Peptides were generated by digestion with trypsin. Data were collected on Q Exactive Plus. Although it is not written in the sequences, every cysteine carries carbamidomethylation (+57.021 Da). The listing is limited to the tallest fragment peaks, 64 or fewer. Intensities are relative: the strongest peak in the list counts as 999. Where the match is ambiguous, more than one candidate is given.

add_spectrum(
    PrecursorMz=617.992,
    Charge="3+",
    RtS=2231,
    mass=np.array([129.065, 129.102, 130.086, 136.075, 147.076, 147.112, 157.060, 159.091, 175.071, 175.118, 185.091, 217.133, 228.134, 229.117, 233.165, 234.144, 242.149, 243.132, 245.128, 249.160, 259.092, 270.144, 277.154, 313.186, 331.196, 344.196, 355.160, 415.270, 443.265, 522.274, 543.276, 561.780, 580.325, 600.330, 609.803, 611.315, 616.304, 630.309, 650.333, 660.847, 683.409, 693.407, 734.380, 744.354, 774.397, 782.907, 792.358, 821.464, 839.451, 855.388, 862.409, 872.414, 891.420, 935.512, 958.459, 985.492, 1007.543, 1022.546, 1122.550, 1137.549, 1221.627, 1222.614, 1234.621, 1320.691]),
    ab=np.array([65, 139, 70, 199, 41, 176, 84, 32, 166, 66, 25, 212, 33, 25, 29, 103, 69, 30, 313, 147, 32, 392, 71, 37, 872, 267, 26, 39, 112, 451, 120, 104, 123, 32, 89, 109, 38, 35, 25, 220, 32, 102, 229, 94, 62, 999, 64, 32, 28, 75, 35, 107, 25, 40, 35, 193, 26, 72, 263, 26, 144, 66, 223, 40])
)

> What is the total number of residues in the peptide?
Peptide length = 17 residues.

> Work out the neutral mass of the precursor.
From (m/z − 1.00728) × 3 we get 1850.954 Da.

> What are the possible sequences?
SSLPFVVHLQNSPDPSK
Estimated confidence: 99%

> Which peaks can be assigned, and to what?
129.102 is y1-H2O | 130.086 is y1-NH3 | 147.076 is a2 | 147.112 is y1 | 157.060 is b2-H2O | 175.071 is b2 | 185.091 is SP internal | 217.133 is PF-CO internal | 234.144 is y2 | 242.149 is LQ internal | 245.128 is PF internal | 270.144 is b3-H2O | 313.186 is y3-H2O | 331.196 is y3 | 344.196 is PFV internal | 443.265 is PFVV internal | 522.274 is y14 3+ | 543.276 is y5 | 561.780 is y10 2+ | 580.325 is PFVVH internal | 611.315 is y11 2+ | 630.309 is y6 | 660.847 is y12 2+ | 693.407 is PFVVHL internal | 734.380 is y13 2+ | 744.354 is y7 | 774.397 is y14-NH3 2+ | 782.907 is y14 2+ | 839.451 is y15 2+ | 855.388 is y8-NH3 | 872.414 is y8 | 985.492 is y9 | 1122.550 is y10 | 1221.627 is y11 | 1320.691 is y12